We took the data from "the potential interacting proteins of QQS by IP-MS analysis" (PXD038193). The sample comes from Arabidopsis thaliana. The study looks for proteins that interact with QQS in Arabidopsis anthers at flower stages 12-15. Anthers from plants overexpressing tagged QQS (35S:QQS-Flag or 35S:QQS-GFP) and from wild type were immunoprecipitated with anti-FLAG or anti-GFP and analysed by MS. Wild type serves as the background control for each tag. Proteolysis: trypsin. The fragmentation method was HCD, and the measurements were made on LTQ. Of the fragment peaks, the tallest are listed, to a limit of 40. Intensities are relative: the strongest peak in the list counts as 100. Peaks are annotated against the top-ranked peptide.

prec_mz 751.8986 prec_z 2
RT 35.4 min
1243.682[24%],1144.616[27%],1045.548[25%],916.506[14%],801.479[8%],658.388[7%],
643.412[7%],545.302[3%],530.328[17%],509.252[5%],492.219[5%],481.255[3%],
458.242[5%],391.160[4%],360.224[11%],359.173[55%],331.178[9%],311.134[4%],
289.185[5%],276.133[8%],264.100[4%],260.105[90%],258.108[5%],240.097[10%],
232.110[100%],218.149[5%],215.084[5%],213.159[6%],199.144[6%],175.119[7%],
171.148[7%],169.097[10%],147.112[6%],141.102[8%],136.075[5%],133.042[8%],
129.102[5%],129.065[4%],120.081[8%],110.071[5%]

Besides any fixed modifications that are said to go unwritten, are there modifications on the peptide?
Yes, the peptide carries carbamidomethylation on C1.

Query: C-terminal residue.
Lysine, K.

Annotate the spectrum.
147.112 = y1 +K | 218.149 = y2 +A | 289.185 = y3 +A | 360.224 = y4 +A | 530.328 = y6 +GL | 643.412 = y7 +I | 801.479 = y9 +SA | 916.506 = y10 +D | 1045.548 = y11 +E | 1144.616 = y12 +V | 1243.682 = y13 +V | 260.105 = b2 +C[Carbamidomethyl]V | 359.173 = b3 +V | 458.242 = b4 +V | 129.102 = y1-H2O | 133.042 = a1 | 232.110 = a2 | 331.178 = a3 | 171.148 = int VV-CO | 199.144 = int VV

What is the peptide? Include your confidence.
C[Carbamidomethyl]VVVEDSAIGLAAAK
Estimated probability: 99%

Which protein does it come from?
CBBY-like protein (CBBY, Q94K71), residues 253 to 267 (not unique: other genes encoding it, 4).

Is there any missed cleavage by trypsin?
Zero missed sites.

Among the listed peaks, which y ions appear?
y1, y2, y3, y4, y6, y7, y9, y10, y11, y12 and y13.

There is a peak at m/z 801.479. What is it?
The peak at m/z 801.479 belongs to y9, i.e. the last 9 residues (SAIGLAAAK), charge 1+.